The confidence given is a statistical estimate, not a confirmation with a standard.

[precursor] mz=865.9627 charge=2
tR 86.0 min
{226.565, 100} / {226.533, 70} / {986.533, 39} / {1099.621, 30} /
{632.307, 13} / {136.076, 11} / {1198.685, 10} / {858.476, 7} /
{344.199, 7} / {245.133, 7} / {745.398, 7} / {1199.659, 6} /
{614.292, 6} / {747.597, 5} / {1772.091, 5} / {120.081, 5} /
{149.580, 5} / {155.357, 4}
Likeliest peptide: SSNPFVIGALLGTQNGR (prob. 90%)
PTMs: none | Bond coverage: 6 of 16
Fragment ions: 120.081 is immonium F; 344.199 is int(PFV); 614.292 is b6-18; 632.307 is b6; 745.398 is b7; 858.476 is y8; 986.533 is b10; 1099.621 is b11; 1198.685 is y12

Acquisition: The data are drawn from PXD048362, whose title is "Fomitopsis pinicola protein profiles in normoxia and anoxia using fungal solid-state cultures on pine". Organism of origin: Fomitopsis pinicola. Peptides were produced with trypsin as the protease. The instrument was Orbitrap Exploris 480.